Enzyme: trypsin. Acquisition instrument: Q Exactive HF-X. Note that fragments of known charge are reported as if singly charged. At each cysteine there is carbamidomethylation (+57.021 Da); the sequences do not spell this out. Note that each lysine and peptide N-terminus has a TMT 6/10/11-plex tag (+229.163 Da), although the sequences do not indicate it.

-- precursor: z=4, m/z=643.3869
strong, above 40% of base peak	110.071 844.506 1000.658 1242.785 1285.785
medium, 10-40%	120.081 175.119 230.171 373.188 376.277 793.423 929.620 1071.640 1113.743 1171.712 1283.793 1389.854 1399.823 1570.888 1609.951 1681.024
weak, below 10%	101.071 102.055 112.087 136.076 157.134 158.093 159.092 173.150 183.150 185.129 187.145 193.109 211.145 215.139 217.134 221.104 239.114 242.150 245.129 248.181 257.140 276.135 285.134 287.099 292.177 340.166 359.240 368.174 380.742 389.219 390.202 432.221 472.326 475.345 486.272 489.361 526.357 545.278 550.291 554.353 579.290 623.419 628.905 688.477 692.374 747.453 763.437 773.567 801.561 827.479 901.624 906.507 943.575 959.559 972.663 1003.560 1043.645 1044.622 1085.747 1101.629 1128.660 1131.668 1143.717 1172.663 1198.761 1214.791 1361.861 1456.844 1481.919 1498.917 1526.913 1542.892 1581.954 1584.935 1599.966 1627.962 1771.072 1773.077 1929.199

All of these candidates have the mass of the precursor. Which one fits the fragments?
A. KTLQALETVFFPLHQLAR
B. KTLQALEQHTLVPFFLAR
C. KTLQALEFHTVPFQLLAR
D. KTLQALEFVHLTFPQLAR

Answer: C

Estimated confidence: 0.99
Ions assigned:
- y1, 175.119
- y3, 359.240
- y4, 472.326
- y6, 747.453
- y7, 844.506
- y8, 943.575
- y9, 1044.622
- y13, 1570.888
- b2, 688.477
- b3, 801.561
- b4, 929.620
- b5, 1000.658
- b6, 1113.743
- b7, 1242.785
- b8, 1389.854
- b9, 1526.913
- b10, 1627.962
- y1-17, 158.093
- y7-17, 827.479
- b10-18, 1609.951
- a3, 773.567
- a4, 901.624
- a5, 972.663
- a6, 1085.747
- a7, 1214.791
- a8, 1361.861
- a9, 1498.917
- a10, 1599.966
- int(AL-28), 157.134
- int(AL), 185.129
- int(TL-28), 187.145
- int(TL), 215.139
- int(PF-28), 217.134
- int(HT-18), 221.104
- int(HT), 239.114
- int(LQ), 242.150
- int(PF), 245.129
- int(FH-28), 257.140
- int(FQ), 276.135
- int(FH), 285.134
- int(PFQ), 373.188
- int(FQL), 389.219
- int(LEF), 390.202
- int(PFQL), 486.272
- immonium Q, 101.071
- immonium E, 102.055
- immonium H, 110.071
- immonium R-17, 112.087
- immonium F, 120.081
- cleaved tag, 230.171